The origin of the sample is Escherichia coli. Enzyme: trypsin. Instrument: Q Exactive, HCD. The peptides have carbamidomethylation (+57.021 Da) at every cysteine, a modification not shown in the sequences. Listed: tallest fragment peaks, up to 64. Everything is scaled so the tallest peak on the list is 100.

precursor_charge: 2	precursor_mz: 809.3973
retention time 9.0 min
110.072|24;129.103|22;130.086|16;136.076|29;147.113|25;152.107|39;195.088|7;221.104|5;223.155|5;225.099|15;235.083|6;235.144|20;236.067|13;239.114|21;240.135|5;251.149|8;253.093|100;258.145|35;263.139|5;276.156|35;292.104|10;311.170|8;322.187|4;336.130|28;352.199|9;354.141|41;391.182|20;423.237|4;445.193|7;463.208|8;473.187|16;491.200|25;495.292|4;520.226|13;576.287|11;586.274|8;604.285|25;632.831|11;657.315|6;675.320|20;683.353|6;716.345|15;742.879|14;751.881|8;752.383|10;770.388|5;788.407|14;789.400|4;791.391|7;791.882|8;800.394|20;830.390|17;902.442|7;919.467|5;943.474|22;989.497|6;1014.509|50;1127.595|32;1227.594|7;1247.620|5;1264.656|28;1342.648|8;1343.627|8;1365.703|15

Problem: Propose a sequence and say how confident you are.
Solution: DHTHLALNK[Crotonyl]EDEK
Confidence: 0.99

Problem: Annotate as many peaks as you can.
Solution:
147.113: y1
276.156: y2
391.182: y3
520.226: y4
716.345: y5
830.390: y6
943.474: y7
1014.509: y8
1127.595: y9
1264.656: y10
632.831: y10²⁺
1365.703: y11
683.353: y11²⁺
751.881: y12²⁺
253.093: b2
354.141: b3
491.200: b4
604.285: b5
675.320: b6
788.407: b7
902.442: b8
1342.648: b11
129.103: y1-H2O
130.086: y1-NH3
258.145: y2-H2O
1247.620: y10-NH3
742.879: y12-H2O²⁺
235.083: b2-H2O
336.130: b3-H2O
473.187: b4-H2O
586.274: b5-H2O
657.315: b6-H2O
770.388: b7-H2O
225.099: a2
463.208: a4
576.287: a5
800.394: precursor-H2O²⁺
221.104: internal HT-H2O
223.155: internal HL-CO
239.114: internal HT
251.149: internal HL
311.170: internal NK[Crotonyl]
322.187: internal HLA
352.199: internal THL
423.237: internal THLA
495.292: internal ALNK[Crotonyl]
110.072: Imm-H
752.383: y12²⁺ isotope

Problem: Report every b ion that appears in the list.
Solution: b2, b3, b4, b5, b6, b7, b8 and b11.

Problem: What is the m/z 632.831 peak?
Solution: m/z: 632.831 | Ion: y10²⁺ | Description: the last 10 residues (HLALNKEDEK), charge 2+

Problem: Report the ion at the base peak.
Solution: mz=253.093; ion=b2; description=the first 2 residues (DH), charge 1+